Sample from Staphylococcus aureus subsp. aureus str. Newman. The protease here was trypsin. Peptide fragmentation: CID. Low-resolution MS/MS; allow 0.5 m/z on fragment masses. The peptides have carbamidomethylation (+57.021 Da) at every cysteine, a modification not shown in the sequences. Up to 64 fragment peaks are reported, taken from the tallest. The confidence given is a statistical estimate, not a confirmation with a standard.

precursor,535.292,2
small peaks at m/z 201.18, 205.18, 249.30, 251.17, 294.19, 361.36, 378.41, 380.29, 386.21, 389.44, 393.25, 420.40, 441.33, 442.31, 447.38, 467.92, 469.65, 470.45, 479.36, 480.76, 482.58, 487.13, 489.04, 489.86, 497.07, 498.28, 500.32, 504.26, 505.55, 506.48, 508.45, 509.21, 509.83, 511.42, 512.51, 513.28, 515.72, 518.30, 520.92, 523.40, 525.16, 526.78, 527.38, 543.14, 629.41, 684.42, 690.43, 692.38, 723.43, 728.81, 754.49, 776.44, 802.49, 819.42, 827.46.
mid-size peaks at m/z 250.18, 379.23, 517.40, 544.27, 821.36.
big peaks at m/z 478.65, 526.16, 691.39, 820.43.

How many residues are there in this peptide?
9 amino acid residues.

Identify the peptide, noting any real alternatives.
IK(+8)EFGTSNR(+10) [0.99]

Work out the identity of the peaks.
820.43 y7 | 691.39 y6 | 478.65 y8++ | 526.16 parent-H2O++ | 544.27 y5 | 379.23 b3 | 250.18 b2 | 821.36 y7 iso1 | 692.38 y6 iso1 | 684.42 b6 | 386.21 y3 | 361.36 b3-H2O | 509.21 b4-NH3 | 380.29 b3 iso1